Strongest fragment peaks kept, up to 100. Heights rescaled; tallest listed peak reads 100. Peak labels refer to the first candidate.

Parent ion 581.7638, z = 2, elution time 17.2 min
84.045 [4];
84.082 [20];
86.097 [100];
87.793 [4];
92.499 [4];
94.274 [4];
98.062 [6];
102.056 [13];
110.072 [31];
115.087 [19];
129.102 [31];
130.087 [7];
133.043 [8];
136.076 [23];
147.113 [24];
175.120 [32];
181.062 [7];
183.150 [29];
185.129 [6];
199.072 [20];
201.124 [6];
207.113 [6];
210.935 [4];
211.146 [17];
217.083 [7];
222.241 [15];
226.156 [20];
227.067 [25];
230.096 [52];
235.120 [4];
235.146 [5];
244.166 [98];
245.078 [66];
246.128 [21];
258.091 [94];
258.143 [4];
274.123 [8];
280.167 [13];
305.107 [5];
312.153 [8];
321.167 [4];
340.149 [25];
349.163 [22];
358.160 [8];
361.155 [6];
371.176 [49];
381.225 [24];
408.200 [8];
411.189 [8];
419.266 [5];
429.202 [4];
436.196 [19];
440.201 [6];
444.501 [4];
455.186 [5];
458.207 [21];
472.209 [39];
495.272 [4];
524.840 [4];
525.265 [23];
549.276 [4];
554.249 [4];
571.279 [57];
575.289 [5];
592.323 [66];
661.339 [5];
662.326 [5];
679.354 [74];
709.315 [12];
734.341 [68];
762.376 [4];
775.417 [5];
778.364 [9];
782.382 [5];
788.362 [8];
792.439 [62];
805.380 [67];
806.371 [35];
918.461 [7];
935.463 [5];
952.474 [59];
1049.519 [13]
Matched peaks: 175.120 y1, 472.209 y3, 571.279 y4, 734.341 y5, 805.380 y6, 918.461 y7, 245.078 b2, 358.160 b3, 429.202 b4, 455.186 y3-NH3, 554.249 y4-NH3, 227.067 b2-H2O, 340.149 b3-H2O, 411.189 b4-H2O, 102.056 a1, 217.083 a2, 84.045 immonium E-H2O, 86.097 immonium L/I, 110.072 immonium H, 133.043 immonium C(cam), 136.076 immonium Y
Rank 1: EDIAYVC(cam)HR
Probability: 90%
Formula: C49H75N15O16S; Calculated monoisotopic mass: 1161.5237 Da; Error: -9.1 ppm; Explained intensity: 35%; Cleavages seen: 6 of 8; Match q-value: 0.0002; From protein: Probable acetate kinase (SMACR_04303, A0A8S8ZY34); Neutral mass: 1161.513 Da
Likely co-fragmented peptide: IPC(cam)LSPNHPK (2+), giving 147.113 y1, 211.146 b2, 244.166 y2, 371.176 b3, 381.225 y3, 495.272 y4, 592.323 y5, 679.354 y6, 792.439 y7, 952.474 y8, 1049.519 y9

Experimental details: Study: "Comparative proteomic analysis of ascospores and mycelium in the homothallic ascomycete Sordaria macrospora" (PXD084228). The sample derives from Sordaria macrospora. Recorded for this sample: genotype: wild type; medium: SWG medium. Proteins were proteolysed with trypsin. Tandem mass spectra were obtained on Q Exactive HF by means of HCD fragmentation.